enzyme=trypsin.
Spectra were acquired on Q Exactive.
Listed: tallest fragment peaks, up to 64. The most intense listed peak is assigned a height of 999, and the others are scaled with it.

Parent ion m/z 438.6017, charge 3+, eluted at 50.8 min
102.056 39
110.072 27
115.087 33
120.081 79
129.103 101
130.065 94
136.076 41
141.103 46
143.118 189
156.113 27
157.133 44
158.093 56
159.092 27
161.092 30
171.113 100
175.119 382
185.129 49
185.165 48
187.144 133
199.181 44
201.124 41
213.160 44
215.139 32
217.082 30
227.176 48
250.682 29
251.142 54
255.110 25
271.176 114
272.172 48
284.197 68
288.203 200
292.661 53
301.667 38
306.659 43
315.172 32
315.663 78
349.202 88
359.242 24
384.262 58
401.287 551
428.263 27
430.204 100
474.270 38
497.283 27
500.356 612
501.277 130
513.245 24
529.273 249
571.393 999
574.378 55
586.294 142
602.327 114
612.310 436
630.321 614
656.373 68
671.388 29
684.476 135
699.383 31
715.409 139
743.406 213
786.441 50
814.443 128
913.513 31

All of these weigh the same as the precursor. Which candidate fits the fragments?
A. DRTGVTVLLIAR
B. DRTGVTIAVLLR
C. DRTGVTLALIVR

DRTGVTIAVLLR, option B.

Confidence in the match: 99%
Peaks accounted for:
* 143.118 = AV-CO internal
* 157.133 = IA-CO internal
* 158.093 = y1-NH3+
* 171.113 = AV internal
* 175.119 = y1+
* 185.129 = IA internal
* 185.165 = VL-CO internal
* 187.144 = TI-CO internal
* 199.181 = LL-CO internal
* 201.124 = VT internal
* 213.160 = VL internal
* 215.139 = TI internal
* 227.176 = LL internal
* 250.682 = y4++
* 255.110 = b2-NH3+
* 271.176 = y2-NH3+
* 284.197 = IAV internal
* 288.203 = y2+
* 306.659 = b6-H2O++
* 315.663 = b6++
* 384.262 = y3-NH3+
* 401.287 = y3+
* 430.204 = b4+
* 500.356 = y4+
* 501.277 = a5+
* 529.273 = b5+
* 571.393 = y5+
* 602.327 = a6+
* 612.310 = b6-H2O+
* 630.321 = b6+
* 684.476 = y6+
* 715.409 = a7+
* 743.406 = b7+
* 814.443 = b8+
* 913.513 = b9+